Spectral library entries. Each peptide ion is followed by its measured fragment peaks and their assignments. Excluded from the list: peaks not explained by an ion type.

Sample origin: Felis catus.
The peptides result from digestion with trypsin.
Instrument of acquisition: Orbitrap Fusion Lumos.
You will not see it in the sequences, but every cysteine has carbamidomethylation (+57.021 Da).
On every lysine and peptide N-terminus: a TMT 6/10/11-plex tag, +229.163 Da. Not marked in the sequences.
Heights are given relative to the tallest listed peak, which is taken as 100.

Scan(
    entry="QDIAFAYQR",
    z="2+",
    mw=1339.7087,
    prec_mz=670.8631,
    mz=np.array([230.17, 358.23, 175.12, 473.25, 657.38, 330.23, 120.08, 875.48, 136.08, 868.47, 804.45, 286.15, 586.34, 1038.54, 755.38, 662.35]),
    rel_int=np.array([100, 86, 55, 46, 36, 33, 32, 29, 28, 25, 23, 17, 15, 10, 8, 8]),
    label=["tag ion", "b1", "y1", "b2", "b4", "a1", "F immonium", "b6", "Y immonium", "y7", "b5", "y2-NH3", "b3", "b7", "y6", "p-NH3^2"]
)
Probability correct: 99%

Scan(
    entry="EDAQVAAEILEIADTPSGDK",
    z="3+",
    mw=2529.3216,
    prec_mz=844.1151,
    mz=np.array([732.41, 1043.52, 772.40, 673.33, 376.27, 948.48, 1019.52, 914.47, 833.45, 1156.60, 635.35, 230.17, 201.09, 548.32, 243.13, 1001.51, 930.47, 272.12, 1398.72, 1132.60, 474.24, 366.71, 356.22, 491.30, 1269.68, 545.28, 215.14, 1261.64, 645.34, 227.17, 217.08, 314.17, 815.44, 1243.63, 143.08, 288.12, 714.40, 199.18, 102.05, 1015.52, 371.19, 1114.59, 465.74, 408.23, 1356.73, 744.41, 359.21, 357.14, 300.15, 357.70, 485.26]),
    rel_int=np.array([100, 91, 41, 40, 38, 29, 29, 26, 26, 25, 18, 17, 15, 14, 13, 11, 11, 11, 8, 8, 8, 7, 7, 6, 6, 6, 5, 5, 5, 5, 5, 5, 4, 4, 4, 4, 4, 4, 3, 3, 3, 3, 3, 2, 2, 2, 2, 2, 2, 2, 2]),
    label=["y5", "b8", "b5", "b4", "y1", "y7", "y8", "b7", "y6", "b9", "y4", "tag ion", "internal AE", "y3", "internal EI", "y8-H2O", "y7-H2O", "internal AAE", "b11", "y9", "b2", "y5^2", "internal EIL", "y2", "b10", "b3", "internal EI-CO", "y10", "a4", "internal IL", "internal DT", "internal AEI", "y6-H2O", "y10-H2O", "internal AA", "internal ADT", "y5-H2O", "internal IL-CO", "E immonium", "a8", "internal VAAE", "y9-H2O", "y7-H2O^2", "y6-H2O^2", "y11-H2O", "y12^2", "b1", "internal PSGD", "internal IAD", "y5-H2O^2", "internal EILE"]
)
Probability correct: 99%

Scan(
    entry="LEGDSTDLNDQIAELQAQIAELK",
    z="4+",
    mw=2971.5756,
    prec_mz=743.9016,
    mz=np.array([947.45, 689.44, 201.09, 444.30, 376.27, 489.36, 618.40, 1060.53, 644.34, 802.52, 102.05, 731.37, 183.08, 230.17, 343.25, 832.42, 1001.61, 242.15, 930.58, 314.17, 173.09, 200.10, 472.30, 1289.60, 1174.57, 244.09, 101.07, 442.23, 1417.65, 343.16]),
    rel_int=np.array([100, 92, 70, 67, 65, 54, 52, 30, 27, 26, 19, 18, 18, 17, 17, 15, 15, 14, 14, 14, 13, 11, 11, 10, 10, 9, 9, 9, 8, 8]),
    label=["b7", "y4", "internal AE", "a2", "y1", "y2", "y3", "b8", "b4", "y5", "E immonium", "b5", "internal AE-H2O", "tag ion", "b1", "b6", "y7", "internal QI", "y6", "internal IAE", "internal AE-CO", "internal QA", "b2", "b10", "b9", "internal DQ", "Q immonium", "internal QIAE", "b11", "internal DLN"]
)
Probability correct: 99%

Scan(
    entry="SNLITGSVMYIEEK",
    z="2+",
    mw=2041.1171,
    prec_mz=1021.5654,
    mz=np.array([230.17, 544.33, 376.27, 657.41, 505.31, 516.33, 431.24, 1385.71, 1132.62, 910.51, 317.20, 758.46, 634.36]),
    rel_int=np.array([100, 57, 47, 41, 31, 27, 27, 25, 22, 21, 19, 16, 16]),
    label=["tag ion", "b3", "y1", "b4", "y2", "a3", "b2", "y10", "b9", "y5", "b1", "b5", "y3"]
)
Probability correct: 99%

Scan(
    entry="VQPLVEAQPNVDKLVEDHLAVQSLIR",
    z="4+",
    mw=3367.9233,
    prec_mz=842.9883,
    mz=np.array([1138.15, 457.30, 667.43, 230.17, 925.56, 786.48, 766.50, 1036.62, 895.54, 966.58, 1094.64, 1167.16, 110.07, 715.45, 1193.67, 899.57, 1280.69, 983.07, 175.12, 759.10, 1089.62, 1379.77, 329.24, 616.38, 1129.64, 101.07, 838.73, 1032.60, 1129.15, 1151.65, 1081.11]),
    rel_int=np.array([100, 68, 58, 43, 38, 33, 30, 28, 25, 23, 20, 19, 17, 17, 17, 16, 15, 14, 13, 13, 12, 11, 10, 9, 9, 9, 9, 8, 8, 8, 8]),
    label=["y18^2", "b2", "b4", "tag ion", "y14^2", "y7", "b5", "y9", "b6", "b7", "b8", "b17^2", "H immonium", "y6", "y19-NH3^2", "y8", "y11", "y15^2", "y1", "y18^3", "y17^2", "y12", "b1", "y5", "y18-NH3^2", "Q immonium", "p-NH3^4", "y16^2", "y18-H2O^2", "y10", "y17-NH3^2"]
)
Probability correct: 99%